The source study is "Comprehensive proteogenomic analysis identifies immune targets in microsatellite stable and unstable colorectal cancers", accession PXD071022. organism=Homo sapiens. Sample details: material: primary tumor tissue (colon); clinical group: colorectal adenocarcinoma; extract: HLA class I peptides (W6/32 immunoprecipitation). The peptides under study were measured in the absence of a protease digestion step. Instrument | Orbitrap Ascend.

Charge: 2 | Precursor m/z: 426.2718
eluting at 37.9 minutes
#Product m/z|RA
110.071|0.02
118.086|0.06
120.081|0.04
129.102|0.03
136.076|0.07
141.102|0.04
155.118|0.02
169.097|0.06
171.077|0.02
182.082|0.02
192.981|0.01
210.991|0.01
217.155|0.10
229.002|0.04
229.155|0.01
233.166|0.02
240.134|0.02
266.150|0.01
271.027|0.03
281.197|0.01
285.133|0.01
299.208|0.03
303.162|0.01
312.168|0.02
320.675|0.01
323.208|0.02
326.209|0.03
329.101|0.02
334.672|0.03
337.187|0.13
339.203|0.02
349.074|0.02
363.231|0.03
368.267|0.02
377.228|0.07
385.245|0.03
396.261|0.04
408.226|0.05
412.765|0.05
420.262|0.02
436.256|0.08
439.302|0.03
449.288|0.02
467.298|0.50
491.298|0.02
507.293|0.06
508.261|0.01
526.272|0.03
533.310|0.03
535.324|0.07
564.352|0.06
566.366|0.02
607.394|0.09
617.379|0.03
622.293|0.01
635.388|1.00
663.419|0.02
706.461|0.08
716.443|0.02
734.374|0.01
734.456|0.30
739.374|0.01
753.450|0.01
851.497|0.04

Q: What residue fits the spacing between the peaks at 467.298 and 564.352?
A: Gap 97.054: proline (P), residue mass 97.053.

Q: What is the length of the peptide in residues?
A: 9 residues long.

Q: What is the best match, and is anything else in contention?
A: KVAPAPAVV
Conf.: 99%
Also possible: -

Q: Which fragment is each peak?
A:
y1+: 118.09
internal AP-CO: 141.10
internal AP: 169.10
y2+: 217.16
internal APA: 240.13
internal PAP: 266.15
b3-H2O+: 281.20
b3+: 299.21
internal APAP: 337.19
internal VAPA: 339.20
a4+: 368.27
y4+: 385.25
b4+: 396.26
internal PAPAV: 436.26
a5+: 439.30
b5-H2O+: 449.29
b5+: 467.30
b6+: 564.35
a7+: 607.39
b7-H2O+: 617.38
b7+: 635.39
a8+: 706.46
b8-H2O+: 716.44
b8+: 734.46

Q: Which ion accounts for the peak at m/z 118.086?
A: m/z 118.086 is identified as y1+, representing the last residue (V), charge 1+.